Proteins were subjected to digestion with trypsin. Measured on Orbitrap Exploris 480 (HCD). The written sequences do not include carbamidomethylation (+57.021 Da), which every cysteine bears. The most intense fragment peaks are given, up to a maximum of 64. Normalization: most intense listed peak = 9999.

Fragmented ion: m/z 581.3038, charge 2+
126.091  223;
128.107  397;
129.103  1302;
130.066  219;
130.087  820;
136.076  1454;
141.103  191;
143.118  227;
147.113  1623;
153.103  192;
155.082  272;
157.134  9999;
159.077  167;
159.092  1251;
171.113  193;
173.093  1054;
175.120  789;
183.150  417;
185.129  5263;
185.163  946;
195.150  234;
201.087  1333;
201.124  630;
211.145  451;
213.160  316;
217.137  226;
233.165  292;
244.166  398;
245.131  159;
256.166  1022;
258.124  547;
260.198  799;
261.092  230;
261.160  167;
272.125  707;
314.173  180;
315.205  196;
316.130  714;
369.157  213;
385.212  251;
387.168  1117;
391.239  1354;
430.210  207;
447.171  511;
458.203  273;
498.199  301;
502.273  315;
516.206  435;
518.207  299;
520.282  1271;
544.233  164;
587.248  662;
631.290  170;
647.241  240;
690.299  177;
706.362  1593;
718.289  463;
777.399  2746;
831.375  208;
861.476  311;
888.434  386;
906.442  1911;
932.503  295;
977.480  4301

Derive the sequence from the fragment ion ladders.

Given a precursor m/z of 581.3038 and a charge of 2+, the neutral mass equals 1160.593 Da.

y ions: C-terminus first, starting mass water plus a proton (19.018):
y1 147.113: +128.095 = K
y2 260.198: +113.085 = L/I
y3 391.239: +131.041 = M
y4 520.282: +129.043 = E
y5 706.362: +186.080 = W
y6 777.399: +71.037 = A
y7 906.442: +129.043 = E
y8 977.480: +71.038 = A
MH+ - last y ion: 184.12 = a gap, perhaps A + L/I

b-ion ladder, read starting at the N-terminus, from a single proton (1.007):
b2 185.129: +184.122 = a gap, perhaps A + L/I
b3 256.166: +71.037 = A
b4 385.212: +129.046 = E

Together the steps give (184.122 Da)AEAWEMLK, with each open stretch written as its mass. Any L could be I.

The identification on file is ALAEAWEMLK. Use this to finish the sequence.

184.122 Da is AL, whose residues add up to 184.121.
Whole peptide: calculated 1160.590 Da, measured 1160.593.

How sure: almost certain
Annotated peaks:
129.103 → y1-H2O
130.087 → y1-NH3
147.113 → y1
157.134 → a2
159.092 → immonium W
173.093 → internal-AE-CO
185.129 → b2
201.087 → internal-AE
217.137 → internal-ML-CO
245.131 → internal-ML
256.166 → b3
258.124 → internal-AW
260.198 → y2
261.092 → internal-EM
272.125 → internal-AEA
314.173 → internal-LAE
316.130 → internal-WE
369.157 → internal-EAW-H2O
385.212 → b4
387.168 → internal-EAW
391.239 → y3
447.171 → internal-WEM
458.203 → internal-AEAW
502.273 → y4-H2O
518.207 → internal-AWEM
520.282 → y4
706.362 → y5
777.399 → y6
888.434 → y7-H2O
906.442 → y7
977.480 → y8